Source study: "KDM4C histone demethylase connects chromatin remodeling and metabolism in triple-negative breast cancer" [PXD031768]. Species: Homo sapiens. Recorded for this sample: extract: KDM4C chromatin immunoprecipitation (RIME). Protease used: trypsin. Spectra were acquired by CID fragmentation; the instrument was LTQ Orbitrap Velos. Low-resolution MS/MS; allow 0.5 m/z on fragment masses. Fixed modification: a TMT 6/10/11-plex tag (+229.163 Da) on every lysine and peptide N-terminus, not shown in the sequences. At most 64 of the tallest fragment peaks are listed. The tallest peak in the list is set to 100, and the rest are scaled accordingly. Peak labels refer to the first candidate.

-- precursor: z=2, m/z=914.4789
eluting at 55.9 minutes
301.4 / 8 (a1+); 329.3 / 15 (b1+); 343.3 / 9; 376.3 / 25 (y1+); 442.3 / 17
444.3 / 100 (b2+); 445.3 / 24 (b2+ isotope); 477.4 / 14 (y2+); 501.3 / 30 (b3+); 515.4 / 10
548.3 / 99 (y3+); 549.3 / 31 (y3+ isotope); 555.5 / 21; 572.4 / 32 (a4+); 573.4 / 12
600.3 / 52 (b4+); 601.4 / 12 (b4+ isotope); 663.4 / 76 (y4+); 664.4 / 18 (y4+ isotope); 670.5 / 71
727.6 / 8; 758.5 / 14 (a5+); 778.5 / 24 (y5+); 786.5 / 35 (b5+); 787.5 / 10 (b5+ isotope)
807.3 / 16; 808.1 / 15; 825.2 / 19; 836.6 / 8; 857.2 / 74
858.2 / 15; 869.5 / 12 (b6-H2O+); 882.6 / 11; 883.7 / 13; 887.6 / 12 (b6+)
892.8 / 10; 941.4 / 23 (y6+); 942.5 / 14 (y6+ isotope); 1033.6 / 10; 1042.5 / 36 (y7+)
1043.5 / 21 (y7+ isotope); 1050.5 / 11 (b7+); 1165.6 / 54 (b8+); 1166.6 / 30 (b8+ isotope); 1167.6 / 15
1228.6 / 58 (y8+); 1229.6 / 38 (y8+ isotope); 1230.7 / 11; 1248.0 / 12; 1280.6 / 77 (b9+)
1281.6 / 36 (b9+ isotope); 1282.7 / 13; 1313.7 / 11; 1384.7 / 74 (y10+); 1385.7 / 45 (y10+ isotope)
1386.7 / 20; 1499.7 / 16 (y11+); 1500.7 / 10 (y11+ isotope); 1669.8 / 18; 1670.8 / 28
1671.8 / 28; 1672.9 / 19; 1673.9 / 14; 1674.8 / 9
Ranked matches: {"VDGVWTYDDATK": "99%"}
Elemental formula: C77[13C]8H128N16[15N]2O26
Calculated monoisotopic mass: 1826.9456 Da
Intensity explained: 69%
Bonds covered: 11 of 11
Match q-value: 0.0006
Protein's organism: Streptococcus sp.
Precursor neutral mass: 1826.943 Da
Cleavage: one end was not made by the enzyme